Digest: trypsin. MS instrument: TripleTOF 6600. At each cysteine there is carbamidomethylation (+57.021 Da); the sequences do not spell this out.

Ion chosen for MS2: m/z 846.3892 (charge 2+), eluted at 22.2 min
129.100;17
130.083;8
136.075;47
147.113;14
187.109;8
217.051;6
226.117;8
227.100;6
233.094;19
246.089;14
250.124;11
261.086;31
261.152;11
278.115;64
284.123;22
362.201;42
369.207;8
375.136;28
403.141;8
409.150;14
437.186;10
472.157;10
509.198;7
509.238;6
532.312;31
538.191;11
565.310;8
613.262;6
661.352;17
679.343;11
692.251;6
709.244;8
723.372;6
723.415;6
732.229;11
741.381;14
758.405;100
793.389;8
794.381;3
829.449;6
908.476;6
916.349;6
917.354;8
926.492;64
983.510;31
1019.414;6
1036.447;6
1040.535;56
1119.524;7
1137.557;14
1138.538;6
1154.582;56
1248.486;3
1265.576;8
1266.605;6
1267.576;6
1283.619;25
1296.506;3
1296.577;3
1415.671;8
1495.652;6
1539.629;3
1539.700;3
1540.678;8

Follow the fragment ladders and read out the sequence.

A precursor at m/z 846.3892 with charge 2+ means a neutral mass of 1690.764 Da.

y ions: C-terminus first, starting mass water plus a proton (19.018):
y1 147.113: +128.095 = K
y2 261.152: +114.039 = N
y3 362.201: +101.049 = T
y5 532.312: +170.111 = possibly A + V, or G + L/I
y6 661.352: +129.040 = E
y7 758.405: +97.053 = P
y8 829.449: +71.044 = A
y9 926.492: +97.043 = P
y10 983.510: +57.018 = G
y11 1040.535: +57.025 = G
y12 1154.582: +114.047 = N
y13 1283.619: +129.037 = E
Going from the last y ion to the whole peptide (MH+): 408.15 = an unread stretch

The b series is read from the N-terminus and starts from a proton (1.007):
b2 278.115: +277.108 = possibly N + Y
b3 409.150: +131.035 = M
b4 538.191: +129.041 = E

Result: [gap 277.108]MENGGPAPE[gap 170.111]TNK, incomplete where a mass is shown.

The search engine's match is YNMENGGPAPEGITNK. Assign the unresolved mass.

277.108 Da is YN, whose residues add up to 277.106.
170.111 Da is GI, whose residues add up to 170.106.
Whole peptide: calculated 1690.762 Da, measured 1690.764.

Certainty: almost certain
Peaks accounted for:
y1 +K	147.113
y2 +N	261.152
y3 +T	362.201
y5 +GI	532.312
y6 +E	661.352
y7 +P	758.405
y8 +A	829.449
y9 +P	926.492
y10 +G	983.510
y11 +G	1040.535
y12 +N	1154.582
y13 +E	1283.619
b2 +YN	278.115
b3 +M	409.150
b4 +E	538.191
y1-H2O	129.100
y7-NH3	741.381
y9-H2O	908.476
y12-NH3	1137.557
y13-NH3	1266.605
b2-NH3	261.086
b9-H2O	916.349
b9-NH3	917.354
a2	250.124
GPA internal	226.117
PE internal	227.100
NM internal	246.089
PEG internal	284.123
imm Y	136.075